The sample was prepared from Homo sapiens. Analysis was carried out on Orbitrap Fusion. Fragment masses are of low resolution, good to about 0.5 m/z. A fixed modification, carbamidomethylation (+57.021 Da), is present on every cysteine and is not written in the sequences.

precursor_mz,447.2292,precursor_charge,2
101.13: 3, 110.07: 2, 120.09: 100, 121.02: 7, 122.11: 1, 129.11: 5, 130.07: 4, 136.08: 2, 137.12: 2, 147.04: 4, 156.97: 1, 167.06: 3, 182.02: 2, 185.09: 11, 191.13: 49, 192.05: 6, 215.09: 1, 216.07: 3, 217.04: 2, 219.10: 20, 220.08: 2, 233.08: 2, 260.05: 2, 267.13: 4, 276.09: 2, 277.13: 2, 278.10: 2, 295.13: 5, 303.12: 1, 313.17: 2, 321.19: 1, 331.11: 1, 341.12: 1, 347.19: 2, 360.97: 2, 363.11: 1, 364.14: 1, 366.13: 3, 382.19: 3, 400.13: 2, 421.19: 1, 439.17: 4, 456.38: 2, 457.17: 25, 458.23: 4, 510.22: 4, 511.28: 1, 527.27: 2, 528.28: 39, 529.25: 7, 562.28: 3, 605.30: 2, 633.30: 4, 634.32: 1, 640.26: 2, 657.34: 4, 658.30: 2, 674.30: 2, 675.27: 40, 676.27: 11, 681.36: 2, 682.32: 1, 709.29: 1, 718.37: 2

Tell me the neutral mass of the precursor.
Computed: 892.444 Da. Method: (m/z − 1.00728) × 2.

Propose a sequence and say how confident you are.
AFFAGSQR[+10.0083]
Estimated confidence: 99%
Not ruled out: none found

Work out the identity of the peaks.
imm(F) (120.09), y(1)-H2O (167.06), y(1) (185.09), a(2) (191.13), b(2) (219.10), y(2)-H2O (295.13), b(3) (366.13), y(3)-H2O (382.19), y(3) (400.13), y(4)-H2O (439.17), y(4) (457.17), y(4) isotope (458.23), y(5)-H2O (510.22), y(5)-H2O isotope (511.28), y(5) (528.28), y(5) isotope (529.25), y(6)-H2O (657.34), y(6) (675.27), y(6) isotope (676.27)